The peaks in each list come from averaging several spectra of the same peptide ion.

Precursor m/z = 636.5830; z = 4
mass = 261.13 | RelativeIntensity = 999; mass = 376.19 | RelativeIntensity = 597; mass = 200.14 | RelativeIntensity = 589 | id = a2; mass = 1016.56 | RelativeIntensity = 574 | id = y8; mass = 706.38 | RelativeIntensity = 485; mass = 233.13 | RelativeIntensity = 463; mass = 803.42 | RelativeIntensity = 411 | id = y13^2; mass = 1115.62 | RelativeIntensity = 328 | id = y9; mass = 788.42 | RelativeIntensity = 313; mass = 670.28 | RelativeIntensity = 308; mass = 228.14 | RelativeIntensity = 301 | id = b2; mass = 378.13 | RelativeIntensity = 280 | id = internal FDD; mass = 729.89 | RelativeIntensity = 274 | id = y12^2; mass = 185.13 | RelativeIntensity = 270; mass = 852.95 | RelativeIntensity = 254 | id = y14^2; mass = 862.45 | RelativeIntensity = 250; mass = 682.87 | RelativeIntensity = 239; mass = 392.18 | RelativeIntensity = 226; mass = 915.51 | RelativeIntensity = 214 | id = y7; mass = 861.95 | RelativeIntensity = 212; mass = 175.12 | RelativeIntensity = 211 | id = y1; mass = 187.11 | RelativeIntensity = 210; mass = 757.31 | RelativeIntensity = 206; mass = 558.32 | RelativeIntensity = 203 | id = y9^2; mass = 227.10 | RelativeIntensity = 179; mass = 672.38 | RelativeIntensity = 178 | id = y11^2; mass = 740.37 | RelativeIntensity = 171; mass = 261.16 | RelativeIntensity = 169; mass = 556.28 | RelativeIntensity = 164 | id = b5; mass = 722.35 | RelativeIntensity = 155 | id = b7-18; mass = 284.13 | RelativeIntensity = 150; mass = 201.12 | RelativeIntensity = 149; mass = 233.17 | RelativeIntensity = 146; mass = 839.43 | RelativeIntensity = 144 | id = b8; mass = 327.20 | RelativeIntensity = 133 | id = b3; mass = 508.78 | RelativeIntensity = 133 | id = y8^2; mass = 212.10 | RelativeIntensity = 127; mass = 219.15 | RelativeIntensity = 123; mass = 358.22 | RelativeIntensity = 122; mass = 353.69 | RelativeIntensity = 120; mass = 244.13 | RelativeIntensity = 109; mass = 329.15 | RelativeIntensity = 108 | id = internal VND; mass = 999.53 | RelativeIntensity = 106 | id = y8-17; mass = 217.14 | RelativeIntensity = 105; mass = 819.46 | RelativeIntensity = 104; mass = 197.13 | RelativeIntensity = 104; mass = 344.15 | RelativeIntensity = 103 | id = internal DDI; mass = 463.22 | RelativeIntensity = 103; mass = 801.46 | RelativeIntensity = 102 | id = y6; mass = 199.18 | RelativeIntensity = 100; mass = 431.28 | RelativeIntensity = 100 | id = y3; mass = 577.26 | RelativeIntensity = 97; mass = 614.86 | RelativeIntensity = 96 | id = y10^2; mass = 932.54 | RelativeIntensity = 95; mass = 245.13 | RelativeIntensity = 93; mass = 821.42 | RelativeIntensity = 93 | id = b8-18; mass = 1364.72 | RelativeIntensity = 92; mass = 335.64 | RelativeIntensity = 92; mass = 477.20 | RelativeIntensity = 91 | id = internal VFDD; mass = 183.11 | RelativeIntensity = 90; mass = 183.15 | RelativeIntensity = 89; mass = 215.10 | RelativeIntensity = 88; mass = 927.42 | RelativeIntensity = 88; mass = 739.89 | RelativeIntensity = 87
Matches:
- NIVNDPSVVFDDIVTNEQIQKR, near certain, 99%
Modifications: none
Share of listed intensity explained: 41%
Bonds covered: 14 of 21
Protein: Ribonucleoside-diphosphate reductase 1 subunit beta (nrdB, P69924)
Location: 129-150
Organism: Escherichia coli
Stretches of unproven order: N1-I2, N4-D5, P6-V8, E17-I19, Q20-K21

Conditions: The sample material stems from Escherichia coli. Peptide fragmentation: HCD.